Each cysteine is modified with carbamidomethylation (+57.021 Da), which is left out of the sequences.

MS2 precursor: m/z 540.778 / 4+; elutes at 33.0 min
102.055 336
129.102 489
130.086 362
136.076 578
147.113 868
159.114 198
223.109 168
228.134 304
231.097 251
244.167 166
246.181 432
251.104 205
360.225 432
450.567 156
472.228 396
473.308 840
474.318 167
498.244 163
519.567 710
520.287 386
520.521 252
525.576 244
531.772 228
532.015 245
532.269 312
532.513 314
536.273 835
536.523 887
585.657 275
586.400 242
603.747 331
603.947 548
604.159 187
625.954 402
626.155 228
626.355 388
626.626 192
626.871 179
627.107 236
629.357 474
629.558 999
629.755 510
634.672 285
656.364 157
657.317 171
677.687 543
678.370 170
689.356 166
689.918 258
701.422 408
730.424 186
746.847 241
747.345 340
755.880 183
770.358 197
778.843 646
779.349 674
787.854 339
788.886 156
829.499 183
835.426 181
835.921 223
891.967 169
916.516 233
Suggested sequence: EEM(ox)ARHLREYQDLLNVK (confident, 99%)
Molecular formula: C92H150N28O30S
Explained intensity: 45%
Bond coverage: 9 of 16
Source protein: Vimentin (VIM, P08670)
Protein positions: 374-390
Measured neutral mass: 2159.083 Da
Residues the ladder does not order: A4-Q11
Ions assigned:
102.055 336 a1
129.102 489 y1-H2O
130.086 362 y1-NH3
136.076 578 Imm-Y
147.113 868 y1
159.114 198 none
223.109 168 none
228.134 304 int. LN
231.097 251 a2
244.167 166 none
246.181 432 y2
251.104 205 none
360.225 432 y3
450.567 156 none
472.228 396 none
473.308 840 y4
474.318 167 none
498.244 163 none
519.567 710 none
520.287 386 none
520.521 252 none
525.576 244 b12^3
531.772 228 none
532.015 245 none
532.269 312 none
532.513 314 none
536.273 835 precursor-H2O^4
536.523 887 precursor-NH3^4
585.657 275 y14^3
586.400 242 none
603.747 331 none
603.947 548 none
604.159 187 none
625.954 402 none
626.155 228 none
626.355 388 none
626.626 192 none
626.871 179 none
627.107 236 none
629.357 474 none
629.558 999 none
629.755 510 none
634.672 285 y15^3
656.364 157 none
657.317 171 none
677.687 543 y16^3
678.370 170 none
689.356 166 none
689.918 258 none
701.422 408 y6
730.424 186 none
746.847 241 none
747.345 340 none
755.880 183 none
770.358 197 none
778.843 646 b12-H2O^2
779.349 674 b12-NH3^2
787.854 339 b12^2
788.886 156 none
829.499 183 none
835.426 181 none
835.921 223 none
891.967 169 none
916.516 233 none

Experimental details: Organism(s): Homo sapiens. The sample was digested using trypsin. Precursors were fragmented using HCD.